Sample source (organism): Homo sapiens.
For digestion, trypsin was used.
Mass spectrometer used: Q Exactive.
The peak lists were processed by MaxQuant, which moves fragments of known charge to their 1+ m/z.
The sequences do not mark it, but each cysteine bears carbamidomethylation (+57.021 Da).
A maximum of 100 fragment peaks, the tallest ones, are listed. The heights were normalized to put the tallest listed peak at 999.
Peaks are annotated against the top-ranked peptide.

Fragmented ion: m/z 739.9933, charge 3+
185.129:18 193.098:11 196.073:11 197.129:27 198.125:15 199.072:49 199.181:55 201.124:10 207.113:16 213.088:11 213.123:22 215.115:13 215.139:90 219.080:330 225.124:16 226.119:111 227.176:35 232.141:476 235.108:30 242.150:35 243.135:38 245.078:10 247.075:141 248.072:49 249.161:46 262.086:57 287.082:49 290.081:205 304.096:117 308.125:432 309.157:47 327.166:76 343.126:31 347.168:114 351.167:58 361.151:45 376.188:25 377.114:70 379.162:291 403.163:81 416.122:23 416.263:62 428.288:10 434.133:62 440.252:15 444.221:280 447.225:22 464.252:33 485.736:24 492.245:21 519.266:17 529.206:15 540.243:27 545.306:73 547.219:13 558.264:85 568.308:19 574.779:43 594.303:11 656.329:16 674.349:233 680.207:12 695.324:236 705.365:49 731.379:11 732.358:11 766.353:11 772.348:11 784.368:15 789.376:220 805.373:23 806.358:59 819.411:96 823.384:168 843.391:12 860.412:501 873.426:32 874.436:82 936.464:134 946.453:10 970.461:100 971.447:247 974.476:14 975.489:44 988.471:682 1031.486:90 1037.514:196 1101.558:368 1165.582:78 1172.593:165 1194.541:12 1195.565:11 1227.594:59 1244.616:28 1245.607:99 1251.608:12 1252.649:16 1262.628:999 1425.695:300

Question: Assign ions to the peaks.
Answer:
197.129 internal TI-H2O
198.125 internal PQ-CO
213.088 internal PN[Deamidated]
215.115 y2-NH3
215.139 internal TI
219.080 a2
225.124 internal EI-H2O
226.119 internal PQ
232.141 y2
242.150 internal IQ
243.135 internal EI
247.075 b2
248.072 internal SC
262.086 internal CE-CO
290.081 internal CE
304.096 b3
309.157 internal PQT-H2O
327.166 internal PQT
347.168 y3
377.114 internal SCE
403.163 internal CEI
434.133 internal GSCE
440.252 internal PQTI
444.221 y4
519.266 y9^2
558.264 y5
568.308 internal PQTIQ
574.779 y10-NH3^2
680.207 b6
695.324 y6
705.365 internal PQTIQH
806.358 y7-NH3
823.384 y7
936.464 y8
1037.514 y9
1165.582 y10
1244.616 y11-H2O
1245.607 y11-NH3
1262.628 y11
1425.695 y12

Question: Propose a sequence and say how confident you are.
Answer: DMGSCEIYPQTIQHNPN[Deamidated]GR [firm]